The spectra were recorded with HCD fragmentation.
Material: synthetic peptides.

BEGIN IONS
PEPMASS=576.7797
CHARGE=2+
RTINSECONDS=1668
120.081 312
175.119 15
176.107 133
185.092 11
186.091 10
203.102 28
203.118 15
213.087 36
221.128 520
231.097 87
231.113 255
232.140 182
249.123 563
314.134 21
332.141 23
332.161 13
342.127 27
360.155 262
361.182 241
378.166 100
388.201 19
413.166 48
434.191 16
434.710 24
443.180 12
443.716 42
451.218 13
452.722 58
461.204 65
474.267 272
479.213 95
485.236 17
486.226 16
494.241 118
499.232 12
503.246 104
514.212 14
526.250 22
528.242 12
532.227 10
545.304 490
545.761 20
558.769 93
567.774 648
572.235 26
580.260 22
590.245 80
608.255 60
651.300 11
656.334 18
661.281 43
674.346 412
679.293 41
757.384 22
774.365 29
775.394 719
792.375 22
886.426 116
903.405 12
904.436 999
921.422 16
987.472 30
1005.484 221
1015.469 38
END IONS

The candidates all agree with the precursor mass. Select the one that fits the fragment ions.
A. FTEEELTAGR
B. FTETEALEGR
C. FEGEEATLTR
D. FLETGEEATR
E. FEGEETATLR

Answer: B
The matched b and y ions number 11 for A, 19 for B, 3 for C, 3 for D and 3 for E.

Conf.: high, 99%
Fragment ions:
904.436 → y8
775.394 → y7
567.774 → prec-H2O++
249.123 → b2
221.128 → a2
545.304 → y5
674.346 → y6
120.081 → imm(F)
474.267 → y4
360.155 → b3-H2O
231.113 → b2-H2O
361.182 → y3
1005.484 → y9
232.140 → y2
494.241 → y9-H2O++
886.426 → y8-H2O
503.246 → y9++
378.166 → b3
479.213 → b4
231.097 → int. TE
590.245 → b5-H2O
461.204 → b4-H2O
608.255 → b5
452.722 → y8++
661.281 → b6-H2O
443.716 → y8-H2O++
679.293 → b6
213.087 → int. TE-H2O
987.472 → y9-H2O
774.365 → b7-H2O
203.102 → int. TE-CO
757.384 → y7-H2O
580.260 → a5
792.375 → b7
388.201 → y7++
656.334 → y6-H2O
921.422 → b8
175.119 → y1
451.218 → a4
903.405 → b8-H2O
651.300 → a6